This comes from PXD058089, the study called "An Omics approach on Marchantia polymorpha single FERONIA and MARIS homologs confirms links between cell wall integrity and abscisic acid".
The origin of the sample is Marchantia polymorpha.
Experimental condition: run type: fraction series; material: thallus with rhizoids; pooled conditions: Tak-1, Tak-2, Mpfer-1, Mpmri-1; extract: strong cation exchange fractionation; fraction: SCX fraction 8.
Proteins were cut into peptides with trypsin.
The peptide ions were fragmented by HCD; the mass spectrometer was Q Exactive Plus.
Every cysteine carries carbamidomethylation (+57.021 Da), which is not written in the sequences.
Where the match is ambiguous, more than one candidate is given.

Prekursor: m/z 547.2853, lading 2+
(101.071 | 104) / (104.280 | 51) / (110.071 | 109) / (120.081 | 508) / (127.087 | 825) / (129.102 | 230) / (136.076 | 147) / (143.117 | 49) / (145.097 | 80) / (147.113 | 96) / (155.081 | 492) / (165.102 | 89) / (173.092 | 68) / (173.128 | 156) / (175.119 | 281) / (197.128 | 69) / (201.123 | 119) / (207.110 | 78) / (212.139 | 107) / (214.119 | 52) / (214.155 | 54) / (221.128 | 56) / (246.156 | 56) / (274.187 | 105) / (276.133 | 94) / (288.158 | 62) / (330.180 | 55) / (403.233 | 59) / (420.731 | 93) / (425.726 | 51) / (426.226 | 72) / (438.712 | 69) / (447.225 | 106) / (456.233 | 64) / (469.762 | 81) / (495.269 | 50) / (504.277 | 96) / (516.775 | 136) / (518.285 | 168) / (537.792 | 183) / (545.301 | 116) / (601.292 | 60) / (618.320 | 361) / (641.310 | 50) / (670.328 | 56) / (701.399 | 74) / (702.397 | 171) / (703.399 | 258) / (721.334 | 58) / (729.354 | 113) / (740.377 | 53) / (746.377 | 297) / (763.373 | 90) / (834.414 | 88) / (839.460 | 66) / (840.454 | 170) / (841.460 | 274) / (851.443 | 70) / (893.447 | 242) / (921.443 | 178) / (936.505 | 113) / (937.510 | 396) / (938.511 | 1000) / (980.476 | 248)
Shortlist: {"LSFQNTEVR": 0.99}
Modifications: none
Elemental formula: C47H76N14O16
Calculated mass: 1092.5564 Da
Mass error: -0.3 ppm
Intensity explained: 30%
Source protein: phospholipid:diacylglycerol acyltransferase (AXG93_3310s1040, A0A176W2L9)
Organism: Marchantia polymorpha
Precursor neutral mass: 1092.556 Da
Order taken from the database: none
Assigned peaks:
imm. F: 120.081
y_5: 618.320
y_6: 746.377
y_1: 175.119
y_8: 980.476
y_7: 893.447
a_2: 173.128
b_2: 201.123
y_6-NH3: 729.354
y_7++: 447.225
y_2: 274.187
imm. Q: 101.071
y_4: 504.277
y_7-NH3++: 438.712
y_5-NH3: 601.292
y_3: 403.233
b_3-H2O: 330.180